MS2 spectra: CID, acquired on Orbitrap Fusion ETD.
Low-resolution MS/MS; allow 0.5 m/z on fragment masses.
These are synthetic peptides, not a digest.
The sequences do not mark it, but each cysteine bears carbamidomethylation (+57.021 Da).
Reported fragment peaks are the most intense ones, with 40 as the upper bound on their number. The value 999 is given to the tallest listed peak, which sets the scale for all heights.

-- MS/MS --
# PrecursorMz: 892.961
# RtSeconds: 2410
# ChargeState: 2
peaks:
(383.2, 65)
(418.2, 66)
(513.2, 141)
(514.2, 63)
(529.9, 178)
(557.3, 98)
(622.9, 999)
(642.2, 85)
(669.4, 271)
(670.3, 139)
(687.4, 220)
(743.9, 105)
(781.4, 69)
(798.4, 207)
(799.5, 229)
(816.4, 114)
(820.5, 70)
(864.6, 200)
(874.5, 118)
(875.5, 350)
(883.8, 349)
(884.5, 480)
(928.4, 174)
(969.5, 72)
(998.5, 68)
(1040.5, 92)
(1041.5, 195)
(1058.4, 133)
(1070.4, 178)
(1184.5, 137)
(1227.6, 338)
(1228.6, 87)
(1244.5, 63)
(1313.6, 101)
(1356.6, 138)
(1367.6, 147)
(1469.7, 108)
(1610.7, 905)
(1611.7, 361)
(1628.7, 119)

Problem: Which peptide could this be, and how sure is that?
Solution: GLQLEGELEELRQDR (prob. 99%)

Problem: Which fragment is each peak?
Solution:
- y3, 418.2
- a5, 513.2
- y8^2+, 529.9
- y10^2+, 622.9
- y5-18, 669.4
- y5-18 iso1, 670.3
- y5 or y11^2+, 687.4
- y12^2+, 743.9
- y6-18, 798.4
- y6, 816.4
- y14^2+, 864.6
- prec-18^2+, 883.8
- y7-17, 928.4
- b9, 969.5
- y8-18, 1040.5
- y8-17, 1041.5
- y8, 1058.4
- a10, 1070.4
- y10, 1244.5
- y11-17, 1356.6
- b12, 1367.6
- y12-17, 1469.7
- b14, 1610.7
- b14 iso1, 1611.7

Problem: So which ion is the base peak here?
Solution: m/z 622.9 is due to y10^2+, that is, the last 10 residues (GELEELRQDR), charge 2+.

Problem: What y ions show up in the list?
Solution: y3, y6, y8, y10, y12 and y14.

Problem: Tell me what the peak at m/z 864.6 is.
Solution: Peak m/z 864.6 -> y14^2+: the last 14 residues (LQLEGELEELRQDR), charge 2+.

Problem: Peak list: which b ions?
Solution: b9, b12 and b14.